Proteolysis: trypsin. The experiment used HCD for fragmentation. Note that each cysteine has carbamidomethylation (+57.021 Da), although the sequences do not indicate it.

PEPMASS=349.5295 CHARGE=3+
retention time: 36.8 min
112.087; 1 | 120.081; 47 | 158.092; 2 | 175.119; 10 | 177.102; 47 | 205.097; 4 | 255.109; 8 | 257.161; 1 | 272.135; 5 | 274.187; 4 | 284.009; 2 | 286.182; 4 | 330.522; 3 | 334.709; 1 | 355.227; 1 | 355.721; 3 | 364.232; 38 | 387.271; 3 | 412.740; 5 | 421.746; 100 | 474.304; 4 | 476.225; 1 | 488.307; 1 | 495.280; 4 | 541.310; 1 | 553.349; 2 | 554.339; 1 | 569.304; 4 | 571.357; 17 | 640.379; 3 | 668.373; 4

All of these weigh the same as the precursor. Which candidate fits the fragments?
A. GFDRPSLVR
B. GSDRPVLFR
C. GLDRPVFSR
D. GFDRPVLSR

Candidate A. Matching the b and y ions to the spectrum gives 11 for A, 2 for B, 2 for C and 9 for D.

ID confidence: confident
Ion assignments: 112.087 = imm R-NH3, 120.081 = imm F, 158.092 = y1-NH3, 175.119 = y1, 177.102 = a2, 205.097 = b2, 257.161 = y2-NH3, 272.135 = int DR, 274.187 = y2, 286.182 = y5²⁺, 330.522 = y8³⁺, 355.227 = y6-H2O²⁺, 355.721 = y6-NH3²⁺, 364.232 = y6²⁺, 387.271 = y3, 412.740 = y7-H2O²⁺, 421.746 = y7²⁺, 474.304 = y4, 476.225 = b4, 495.280 = y8²⁺, 553.349 = y5-H2O, 571.357 = y5